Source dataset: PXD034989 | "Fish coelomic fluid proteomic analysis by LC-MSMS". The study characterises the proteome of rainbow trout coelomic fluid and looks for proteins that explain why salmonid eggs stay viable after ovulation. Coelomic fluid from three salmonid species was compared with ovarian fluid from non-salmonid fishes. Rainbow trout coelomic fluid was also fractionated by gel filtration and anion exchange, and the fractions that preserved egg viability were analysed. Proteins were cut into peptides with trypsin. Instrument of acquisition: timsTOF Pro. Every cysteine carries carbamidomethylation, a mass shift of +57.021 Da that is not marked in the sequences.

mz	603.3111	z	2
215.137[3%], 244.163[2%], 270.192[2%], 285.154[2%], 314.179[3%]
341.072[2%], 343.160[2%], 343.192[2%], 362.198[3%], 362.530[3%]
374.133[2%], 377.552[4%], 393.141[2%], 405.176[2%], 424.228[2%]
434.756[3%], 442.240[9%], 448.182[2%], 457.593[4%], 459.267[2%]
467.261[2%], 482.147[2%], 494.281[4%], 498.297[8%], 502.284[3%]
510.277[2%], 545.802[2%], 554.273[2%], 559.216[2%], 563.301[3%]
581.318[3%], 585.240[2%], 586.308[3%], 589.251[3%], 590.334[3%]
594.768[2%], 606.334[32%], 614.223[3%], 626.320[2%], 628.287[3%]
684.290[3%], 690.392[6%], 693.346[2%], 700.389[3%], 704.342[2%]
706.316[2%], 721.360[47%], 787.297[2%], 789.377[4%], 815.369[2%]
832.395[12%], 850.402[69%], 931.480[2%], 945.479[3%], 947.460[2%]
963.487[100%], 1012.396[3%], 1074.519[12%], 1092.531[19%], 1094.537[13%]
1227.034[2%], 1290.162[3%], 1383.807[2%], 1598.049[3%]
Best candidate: IELEDFQGVR, probability 0.99
Explained intensity: 69% | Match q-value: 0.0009 | Neutral mass: 1204.608 Da | Residues whose order the peaks leave open: Q7-R10
Explained peaks:
215.137[3%] a2, 244.163[2%] none, 270.192[2%] none, 285.154[2%] int QGV, 314.179[3%] y3-NH3
341.072[2%] none, 343.160[2%] none, 343.192[2%] none, 362.198[3%] none, 362.530[3%] none
374.133[2%] none, 377.552[4%] none, 393.141[2%] none, 405.176[2%] none, 424.228[2%] none
434.756[3%] none, 442.240[9%] y4-NH3, 448.182[2%] int DFQG, 457.593[4%] none, 459.267[2%] y4
467.261[2%] none, 482.147[2%] none, 494.281[4%] none, 498.297[8%] none, 502.284[3%] none
510.277[2%] none, 545.802[2%] none, 554.273[2%] none, 559.216[2%] none, 563.301[3%] none
581.318[3%] none, 585.240[2%] none, 586.308[3%] none, 589.251[3%] none, 590.334[3%] none
594.768[2%] none, 606.334[32%] y5, 614.223[3%] none, 626.320[2%] none, 628.287[3%] none
684.290[3%] none, 690.392[6%] none, 693.346[2%] none, 700.389[3%] none, 704.342[2%] none
706.316[2%] none, 721.360[47%] y6, 787.297[2%] none, 789.377[4%] none, 815.369[2%] none
832.395[12%] y7-H2O, 850.402[69%] y7, 931.480[2%] none, 945.479[3%] y8-H2O, 947.460[2%] none
963.487[100%] y8, 1012.396[3%] none, 1074.519[12%] y9-H2O, 1092.531[19%] y9, 1094.537[13%] none
1227.034[2%] none, 1290.162[3%] none, 1383.807[2%] none, 1598.049[3%] none